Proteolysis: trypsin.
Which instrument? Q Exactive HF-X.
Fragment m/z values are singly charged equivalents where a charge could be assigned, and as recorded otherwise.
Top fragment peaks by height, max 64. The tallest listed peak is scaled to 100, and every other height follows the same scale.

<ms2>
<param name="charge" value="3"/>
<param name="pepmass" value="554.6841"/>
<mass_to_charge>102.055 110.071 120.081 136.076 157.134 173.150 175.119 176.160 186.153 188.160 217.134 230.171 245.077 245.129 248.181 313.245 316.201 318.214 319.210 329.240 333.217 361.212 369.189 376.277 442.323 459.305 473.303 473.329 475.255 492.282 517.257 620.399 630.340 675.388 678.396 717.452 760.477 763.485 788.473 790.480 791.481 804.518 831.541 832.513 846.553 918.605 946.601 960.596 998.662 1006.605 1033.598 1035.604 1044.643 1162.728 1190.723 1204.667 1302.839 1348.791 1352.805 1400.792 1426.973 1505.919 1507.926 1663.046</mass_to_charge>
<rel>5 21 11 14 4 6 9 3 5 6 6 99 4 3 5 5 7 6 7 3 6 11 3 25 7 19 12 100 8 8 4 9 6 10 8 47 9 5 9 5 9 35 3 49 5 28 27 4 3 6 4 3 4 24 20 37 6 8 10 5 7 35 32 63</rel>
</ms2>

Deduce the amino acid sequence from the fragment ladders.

The precursor at m/z 554.6841 with charge 3+ has a neutral mass of 1661.030 Da.

y ions, from the C-terminus, starting at water plus a proton (19.018):
y1 376.277: +357.259 = K(+229.16)
y2 473.329: +97.052 = P
y3 620.399: +147.070 = F
y4 717.452: +97.053 = P
The whole peptide (MH+) lies 944.59 above the last y ion, matching residues not identified by this step

b series | from N-terminus | start H+ (1.007):
b1 361.212: +360.205 = M with the terminal +229.16
b2 475.255: +114.043 = N
b3 832.513: +357.258 = K(+229.16)

From b 832.513, y 717.452 and the neutral mass: 113.08 = L/I

Peptide match (tmt)-MNK(tmt)LPFPK(tmt); calc. mass 1661.031 Da. Caveat: nothing in these steps tells L from I.

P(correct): 0.99
Assignments:
473.329: y2
230.171: tag ion
832.513: b3
717.452: y4
804.518: a3
376.277: y1
473.303: b4++
120.081: imm F
361.212: b1
620.399: y3
475.255: b2
333.217: a1